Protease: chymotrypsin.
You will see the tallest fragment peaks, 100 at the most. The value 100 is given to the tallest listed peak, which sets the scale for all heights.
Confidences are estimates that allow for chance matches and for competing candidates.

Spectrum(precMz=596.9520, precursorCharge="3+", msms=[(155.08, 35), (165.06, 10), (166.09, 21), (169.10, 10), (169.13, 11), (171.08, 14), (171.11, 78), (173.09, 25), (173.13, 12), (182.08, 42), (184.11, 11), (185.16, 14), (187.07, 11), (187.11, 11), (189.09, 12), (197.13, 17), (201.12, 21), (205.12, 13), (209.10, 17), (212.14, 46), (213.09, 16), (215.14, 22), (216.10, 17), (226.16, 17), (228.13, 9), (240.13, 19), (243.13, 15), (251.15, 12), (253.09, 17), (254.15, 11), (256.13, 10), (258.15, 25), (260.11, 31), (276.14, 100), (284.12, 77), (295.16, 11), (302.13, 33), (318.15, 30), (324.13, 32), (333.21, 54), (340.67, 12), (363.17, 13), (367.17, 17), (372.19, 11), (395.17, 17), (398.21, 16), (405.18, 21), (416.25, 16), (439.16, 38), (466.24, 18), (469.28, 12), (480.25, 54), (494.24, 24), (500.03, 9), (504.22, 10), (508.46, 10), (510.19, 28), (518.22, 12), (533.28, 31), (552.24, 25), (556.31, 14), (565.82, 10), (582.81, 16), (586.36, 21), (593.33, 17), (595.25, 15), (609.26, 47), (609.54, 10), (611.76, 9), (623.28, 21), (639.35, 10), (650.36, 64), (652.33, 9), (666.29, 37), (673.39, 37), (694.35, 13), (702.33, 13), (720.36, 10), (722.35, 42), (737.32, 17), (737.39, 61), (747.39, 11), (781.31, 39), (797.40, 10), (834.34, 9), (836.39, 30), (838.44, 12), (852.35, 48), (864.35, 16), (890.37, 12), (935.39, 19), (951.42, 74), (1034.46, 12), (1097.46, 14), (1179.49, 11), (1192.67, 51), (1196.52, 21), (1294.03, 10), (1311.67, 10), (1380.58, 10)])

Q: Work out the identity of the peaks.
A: 205.12 y2; 333.21 y3; 480.25 y4; 593.33 y5; 650.36 y6; 737.39 y7; 838.44 y8; 171.11 b2; 494.24 b5; 609.26 b6; 722.35 b7; 836.39 b8; 951.42 b9; 1196.52 b12; 187.11 y2-H2O; 416.25 y4-CH4SO; 586.36 y6-CH4SO; 673.39 y7-CH4SO; 720.36 y7-NH3; 1034.46 b10-H2O; 518.22 b10-NH3^2; 1179.49 b12-NH3; 258.15 a3; 466.24 a5; 694.35 a7; 318.15 int GIM(ox); 324.13 int DAH; 363.17 int M(ox)KS; 395.17 int ADAH; 405.18 int SGIM(ox); 439.16 int DAHD

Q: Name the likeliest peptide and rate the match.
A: VADAHDLNDTSGIM(ox)KSV
Probability: 0.99
Close rivals: nothing close

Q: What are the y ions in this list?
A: y2, y3, y4, y5, y6, y7 and y8.

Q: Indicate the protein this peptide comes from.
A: Cytochrome b-c1 complex subunit 1, mitochondrial (ucr-1, P98080), residues 347 to 363.

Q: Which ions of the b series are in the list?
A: b2, b5, b6, b7, b8, b9 and b12.